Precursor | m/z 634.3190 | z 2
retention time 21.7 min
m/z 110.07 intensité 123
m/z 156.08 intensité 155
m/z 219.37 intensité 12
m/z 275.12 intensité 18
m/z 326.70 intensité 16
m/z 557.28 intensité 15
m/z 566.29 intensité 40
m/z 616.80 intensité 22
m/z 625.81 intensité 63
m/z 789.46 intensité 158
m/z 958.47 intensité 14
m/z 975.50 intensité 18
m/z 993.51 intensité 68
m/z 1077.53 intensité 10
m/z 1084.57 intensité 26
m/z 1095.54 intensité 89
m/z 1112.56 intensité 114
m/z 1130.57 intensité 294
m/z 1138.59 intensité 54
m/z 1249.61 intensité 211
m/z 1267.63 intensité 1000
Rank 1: EAYDRRLAHH
Match probability: 0.90
Precursor error: +1.3 ppm
Intensity explained: 73%
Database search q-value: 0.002
From protein: DNA replication licensing factor MCM4 (MCM4, P33991)
Matched peaks: {"immonium H": 110.07, "y1": 156.08, "y2-H2O": 275.12, "p-NH3(2+)": 625.81, "y6": 789.46, "b8-NH3": 958.47, "b8": 975.50, "a9": 1084.57, "b9-NH3": 1095.54, "b9": 1112.56, "y9": 1138.59, "p": 1267.63}

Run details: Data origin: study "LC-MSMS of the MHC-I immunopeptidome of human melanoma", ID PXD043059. Sampled organism(s): Homo sapiens. The sample: extract: MHC class I immunoprecipitated peptides. The samples were not digested with a protease. Spectra from orbitrap.